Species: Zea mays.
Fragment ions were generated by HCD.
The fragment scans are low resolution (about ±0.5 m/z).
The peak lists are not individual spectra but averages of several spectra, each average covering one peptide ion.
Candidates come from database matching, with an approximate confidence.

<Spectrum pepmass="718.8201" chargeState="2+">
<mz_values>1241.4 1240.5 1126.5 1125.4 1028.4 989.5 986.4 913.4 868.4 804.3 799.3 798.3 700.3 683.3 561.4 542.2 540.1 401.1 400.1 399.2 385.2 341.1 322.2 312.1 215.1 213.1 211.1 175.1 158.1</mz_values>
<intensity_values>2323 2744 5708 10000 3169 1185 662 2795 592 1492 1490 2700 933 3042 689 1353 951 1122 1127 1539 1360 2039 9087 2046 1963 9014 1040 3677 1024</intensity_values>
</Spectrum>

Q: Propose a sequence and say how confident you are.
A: VPDPDDDVFDFR (firm, 99%)

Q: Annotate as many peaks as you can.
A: 175.1 [y(1)] | 322.2 [y(2)] | 683.3 [y(5)] | 798.3 [y(6)] | 913.4 [y(7)] | 1028.4 [y(8)] | 1125.4 [y(9)] | 1240.5 [y(10)] | 312.1 [b(3)] | 158.1 [y(1)-17] | 799.3 [y(6) isotope] | 1126.5 [y(9) isotope] | 1241.4 [y(10) isotope]

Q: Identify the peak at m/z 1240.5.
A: You are looking at y(10) at m/z 1240.5, which corresponds to the last 10 residues (DPDDDVFDFR), charge 1+.

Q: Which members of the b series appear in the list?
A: b3.

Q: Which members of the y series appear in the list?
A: y1, y2, y5, y6, y7, y8, y9 and y10.